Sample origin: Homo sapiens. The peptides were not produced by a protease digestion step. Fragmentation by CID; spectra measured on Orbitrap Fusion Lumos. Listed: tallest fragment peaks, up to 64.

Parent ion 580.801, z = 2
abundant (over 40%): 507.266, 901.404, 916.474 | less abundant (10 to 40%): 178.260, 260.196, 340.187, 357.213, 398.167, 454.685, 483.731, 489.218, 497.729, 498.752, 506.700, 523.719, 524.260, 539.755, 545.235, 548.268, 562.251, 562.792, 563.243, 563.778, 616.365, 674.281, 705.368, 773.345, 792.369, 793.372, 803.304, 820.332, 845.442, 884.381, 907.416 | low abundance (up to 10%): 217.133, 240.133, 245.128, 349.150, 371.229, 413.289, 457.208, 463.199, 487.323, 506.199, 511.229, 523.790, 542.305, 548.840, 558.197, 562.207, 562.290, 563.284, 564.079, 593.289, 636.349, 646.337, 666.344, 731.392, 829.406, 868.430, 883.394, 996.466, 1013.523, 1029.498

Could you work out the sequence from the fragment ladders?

Since the precursor at m/z 580.801 has charge 2+, its neutral mass is 1159.587 Da.

y-ion series, C-terminus onward, starting at 19.018 (water plus a proton):
y2 260.196: +241.178 = a gap, perhaps K + L/I
y4 487.323: +227.127 = a gap, perhaps A + R, or L/I + N, or Q + V
y5 616.365: +129.042 = E
y6 731.392: +115.027 = D
y7 845.442: +114.050 = N
y8 916.474: +71.032 = A
y9 1013.523: +97.049 = P
Interval from the last y ion to the full peptide (MH+): 147.07 = F

We read the b series from the N-terminus, starting from a proton (1.007):
b2 245.128: +244.121 = a gap, perhaps F + P, or L/I + M
b ion 545.235: +300.107 = a gap, perhaps H + Y, or N + W
b ion 674.281: +129.046 = E
b ion 773.345: +99.064 = V
b ion 901.404: +128.059 = Q
b ion 1029.498: +128.094 = K
(MH+ - H2O) less the final b ion: 113.09 = L/I

With a calculated mass of 1159.587 Da, FPANDEVQKL is the matched peptide. The ladders do not distinguish L from I.

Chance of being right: 0.99
Labelled peaks: 507.266: y9²⁺, 901.404: b8, 916.474: y8, 545.235: b5, 884.381: b8-NH3, 845.442: y7, 773.345: b7, 616.365: y5, 260.196: y2, 498.752: y9-NH3²⁺, 674.281: b6, 398.167: PAND internal, 1013.523: y9, 245.128: b2, 217.133: a2, 731.392: y6, 371.229: y3-NH3, 487.323: y4, 883.394: b8-H2O, 1029.498: b9